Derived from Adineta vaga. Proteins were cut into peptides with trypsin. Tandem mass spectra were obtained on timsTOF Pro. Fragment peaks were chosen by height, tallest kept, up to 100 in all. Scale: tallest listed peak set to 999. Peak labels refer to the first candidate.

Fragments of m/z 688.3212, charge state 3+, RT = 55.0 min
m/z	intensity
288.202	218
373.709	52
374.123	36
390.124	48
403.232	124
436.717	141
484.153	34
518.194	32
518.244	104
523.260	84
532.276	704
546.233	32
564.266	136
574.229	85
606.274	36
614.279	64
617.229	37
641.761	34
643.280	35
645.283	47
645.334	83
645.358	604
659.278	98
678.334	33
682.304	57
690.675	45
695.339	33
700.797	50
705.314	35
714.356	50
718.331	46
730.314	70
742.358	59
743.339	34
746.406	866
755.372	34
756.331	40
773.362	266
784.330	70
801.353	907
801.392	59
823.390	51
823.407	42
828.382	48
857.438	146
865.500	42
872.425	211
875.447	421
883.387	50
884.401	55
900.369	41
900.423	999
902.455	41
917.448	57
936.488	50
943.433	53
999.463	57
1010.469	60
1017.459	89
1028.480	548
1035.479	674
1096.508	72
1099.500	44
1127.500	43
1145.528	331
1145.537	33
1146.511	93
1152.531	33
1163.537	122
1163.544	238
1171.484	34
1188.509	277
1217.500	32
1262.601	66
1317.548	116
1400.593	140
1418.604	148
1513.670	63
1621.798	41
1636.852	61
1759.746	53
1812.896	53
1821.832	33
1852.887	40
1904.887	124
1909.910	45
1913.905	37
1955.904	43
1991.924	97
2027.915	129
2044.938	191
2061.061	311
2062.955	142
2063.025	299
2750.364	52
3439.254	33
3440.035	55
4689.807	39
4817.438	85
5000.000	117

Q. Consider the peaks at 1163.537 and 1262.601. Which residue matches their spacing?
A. The distance between the peaks is 99.064, which fits the residue mass of valine (V), 99.068.

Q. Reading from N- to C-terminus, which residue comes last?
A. The residue is arginine (R).

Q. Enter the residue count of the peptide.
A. 17 amino acid residues.

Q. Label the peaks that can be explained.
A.
- y2, 288.202
- y3, 403.232
- y4, 532.276
- y5, 645.358
- y6, 746.406
- y6^2, 373.709
- y7, 875.447
- y8, 1035.479
- y8^2, 518.244
- y9, 1163.537
- y10, 1262.601
- y15, 1904.887
- b5, 574.229
- b7, 801.353
- b8, 900.423
- b9, 1028.480
- b10, 1188.509
- b11, 1317.548
- b11^2, 659.278
- b12, 1418.604
- y7-H2O, 857.438
- y8-H2O, 1017.459
- y9-H2O, 1145.528
- y9-NH3, 1146.511
- b7-NH3, 784.330
- b8-NH3, 883.387
- b9-H2O, 1010.469
- b10-NH3, 1171.484
- b12-H2O, 1400.593
- b12-H2O^2, 700.797
- b13-H2O, 1513.670
- a5, 546.233
- a7, 773.362
- a8, 872.425
- parent, 2062.955

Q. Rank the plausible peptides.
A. SADYHNLVQC(cam)ETLEDLR, probability 0.99

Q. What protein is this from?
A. Proteasome subunit beta type-3 (KXQ929_LOCUS28998, A0A819P6E6, Adineta steineri), residues 28 to 44; the same sequence is also encoded elsewhere (other genes: 1).